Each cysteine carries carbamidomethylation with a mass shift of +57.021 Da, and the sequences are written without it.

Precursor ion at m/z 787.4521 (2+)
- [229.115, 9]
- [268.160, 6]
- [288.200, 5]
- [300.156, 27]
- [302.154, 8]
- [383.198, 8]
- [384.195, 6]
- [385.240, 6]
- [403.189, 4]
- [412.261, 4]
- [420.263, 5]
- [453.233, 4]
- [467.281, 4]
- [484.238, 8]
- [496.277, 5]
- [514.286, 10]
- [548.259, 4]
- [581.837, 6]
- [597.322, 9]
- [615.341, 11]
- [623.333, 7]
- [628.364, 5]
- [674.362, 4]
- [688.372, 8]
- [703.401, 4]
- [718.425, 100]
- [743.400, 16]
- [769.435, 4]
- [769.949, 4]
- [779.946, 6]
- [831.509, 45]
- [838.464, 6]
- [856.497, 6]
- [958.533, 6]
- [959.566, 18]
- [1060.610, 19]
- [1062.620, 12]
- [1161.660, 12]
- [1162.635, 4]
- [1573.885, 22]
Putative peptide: LDALTTQLPVSFLR (prob. 0.99)
Mods: none; Chemical formula: C72H120N18O21; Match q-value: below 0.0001; Neutral mass: 1572.890 Da; Order not fixed by the main ion series: L1-D2, P9-F12, L13-R14
Ion assignments:
- [229.115, 9] = b2
- [268.160, 6] = n/a
- [288.200, 5] = y2
- [300.156, 27] = b3
- [302.154, 8] = n/a
- [383.198, 8] = n/a
- [384.195, 6] = n/a
- [385.240, 6] = n/a
- [403.189, 4] = n/a
- [412.261, 4] = n/a
- [420.263, 5] = n/a
- [453.233, 4] = n/a
- [467.281, 4] = n/a
- [484.238, 8] = n/a
- [496.277, 5] = b5-H2O
- [514.286, 10] = b5
- [548.259, 4] = n/a
- [581.837, 6] = n/a
- [597.322, 9] = b6-H2O
- [615.341, 11] = b6
- [623.333, 7] = n/a
- [628.364, 5] = n/a
- [674.362, 4] = n/a
- [688.372, 8] = n/a
- [703.401, 4] = n/a
- [718.425, 100] = y6
- [743.400, 16] = b7
- [769.435, 4] = n/a
- [769.949, 4] = n/a
- [779.946, 6] = n/a
- [831.509, 45] = y7
- [838.464, 6] = b8-H2O
- [856.497, 6] = n/a
- [958.533, 6] = n/a
- [959.566, 18] = y8
- [1060.610, 19] = y9
- [1062.620, 12] = n/a
- [1161.660, 12] = y10
- [1162.635, 4] = n/a
- [1573.885, 22] = precursor

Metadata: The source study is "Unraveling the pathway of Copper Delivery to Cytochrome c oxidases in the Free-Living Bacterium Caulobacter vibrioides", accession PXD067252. Species sampled: Caulobacter vibrioides NA1000. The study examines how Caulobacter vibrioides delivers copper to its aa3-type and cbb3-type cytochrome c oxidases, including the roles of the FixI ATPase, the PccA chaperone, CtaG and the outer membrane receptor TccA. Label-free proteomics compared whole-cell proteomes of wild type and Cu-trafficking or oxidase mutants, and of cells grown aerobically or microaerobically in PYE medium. Sample conditions: strain: NA1000; material: whole cells. Enzyme used for proteolysis: trypsin. The instrument in this experiment was timsTOF Pro.